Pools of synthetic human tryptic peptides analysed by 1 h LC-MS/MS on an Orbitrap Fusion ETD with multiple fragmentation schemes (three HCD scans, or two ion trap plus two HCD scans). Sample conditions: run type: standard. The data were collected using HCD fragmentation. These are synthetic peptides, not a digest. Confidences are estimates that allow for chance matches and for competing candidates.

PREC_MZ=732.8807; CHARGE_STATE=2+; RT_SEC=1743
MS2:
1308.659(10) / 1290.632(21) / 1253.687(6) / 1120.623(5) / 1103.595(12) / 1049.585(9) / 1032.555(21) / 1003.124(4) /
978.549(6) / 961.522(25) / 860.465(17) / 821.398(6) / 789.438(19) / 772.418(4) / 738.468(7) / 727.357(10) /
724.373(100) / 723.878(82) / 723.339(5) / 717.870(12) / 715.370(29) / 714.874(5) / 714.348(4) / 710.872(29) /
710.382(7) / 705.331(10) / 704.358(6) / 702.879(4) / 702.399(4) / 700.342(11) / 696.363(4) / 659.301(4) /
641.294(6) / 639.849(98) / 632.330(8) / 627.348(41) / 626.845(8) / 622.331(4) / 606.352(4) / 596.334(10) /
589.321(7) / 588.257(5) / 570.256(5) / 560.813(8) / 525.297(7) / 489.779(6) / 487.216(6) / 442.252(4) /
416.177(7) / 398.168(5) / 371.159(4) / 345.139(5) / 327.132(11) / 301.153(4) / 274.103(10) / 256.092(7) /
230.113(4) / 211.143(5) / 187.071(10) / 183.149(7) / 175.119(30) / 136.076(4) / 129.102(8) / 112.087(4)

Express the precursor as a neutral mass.
1463.747 Da, the result of (m/z minus 1.00728) times 2.

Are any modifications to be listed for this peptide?
None.

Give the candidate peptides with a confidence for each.
GESAAATASLFQRR
Confidence: 99%

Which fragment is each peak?
- p-NH3^2, 724.373
- y12^2, 639.849
- p-H2O^2, 723.878
- y1, 175.119
- y8-NH3, 961.522
- b13, 1290.632
- y9-NH3, 1032.555
- y6-NH3, 789.438
- y7-NH3, 860.465
- y10-NH3, 1103.595
- b4-H2O, 327.132
- y11^2, 596.334
- b2, 187.071
- b3, 274.103
- y9, 1049.585
- y10^2, 560.813
- b3-H2O, 256.092
- y4-NH3, 589.321
- y9^2, 525.297
- b5, 416.177
- y8, 978.549
- b6, 487.216
- b8-H2O, 641.294
- y8^2, 489.779
- b4, 345.139
- b7-H2O, 570.256
- y10, 1120.623
- b5-H2O, 398.168
- b7, 588.257
- internal-SAA, 230.113
- y5-NH3, 702.399
- y4, 606.352
- imm. R-NH3, 112.087
- b8, 659.301
- y3-NH3, 442.252
- internal-SAAA, 301.153

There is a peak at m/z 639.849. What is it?
For m/z 639.849, the assignment is y12^2: the last 12 residues (SAAATASLFQRR), charge 2+.

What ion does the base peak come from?
Ion p-NH3^2 is the peak at m/z 724.373: the whole peptide after loss of ammonia.

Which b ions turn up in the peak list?
b2, b3, b4, b5, b6, b7, b8 and b13.